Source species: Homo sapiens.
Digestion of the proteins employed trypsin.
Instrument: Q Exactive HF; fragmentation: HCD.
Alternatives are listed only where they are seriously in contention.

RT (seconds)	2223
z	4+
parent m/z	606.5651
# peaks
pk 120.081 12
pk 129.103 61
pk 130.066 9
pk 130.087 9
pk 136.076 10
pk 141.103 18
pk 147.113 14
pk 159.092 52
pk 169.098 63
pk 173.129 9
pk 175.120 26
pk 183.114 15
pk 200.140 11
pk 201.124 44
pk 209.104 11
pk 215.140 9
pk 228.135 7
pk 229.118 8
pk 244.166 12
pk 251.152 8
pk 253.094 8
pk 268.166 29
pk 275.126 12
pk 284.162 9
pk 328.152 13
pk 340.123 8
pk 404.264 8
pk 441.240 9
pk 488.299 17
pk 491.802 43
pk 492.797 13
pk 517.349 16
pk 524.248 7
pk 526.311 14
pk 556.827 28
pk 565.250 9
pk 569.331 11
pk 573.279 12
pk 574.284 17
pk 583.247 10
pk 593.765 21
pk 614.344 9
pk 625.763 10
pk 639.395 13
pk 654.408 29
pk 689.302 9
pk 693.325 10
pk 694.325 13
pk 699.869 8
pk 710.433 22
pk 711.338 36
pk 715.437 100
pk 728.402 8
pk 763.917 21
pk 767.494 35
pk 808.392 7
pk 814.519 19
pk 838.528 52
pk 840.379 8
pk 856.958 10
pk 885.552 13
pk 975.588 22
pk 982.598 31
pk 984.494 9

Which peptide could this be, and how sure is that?
KSGVSDHWALDDHHALHLTRK
P(correct): 99%
Also possible: none close

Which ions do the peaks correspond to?
147.113 y1 | 404.264 y3 | 517.349 y4 | 654.408 y5 | 767.494 y6 | 838.528 y7 | 975.588 y8 | 488.299 y8²⁺ | 556.827 y9²⁺ | 614.344 y10²⁺ | 728.402 y12²⁺ | 763.917 y13²⁺ | 856.958 y14²⁺ | 574.284 b6 | 711.338 b7 | 129.103 y1-H2O | 130.087 y1-NH3 | 694.325 b7-NH3 | 159.092 imm. W

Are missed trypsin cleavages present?
Yes, 2: after K1 and R20.

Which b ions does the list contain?
b6 and b7.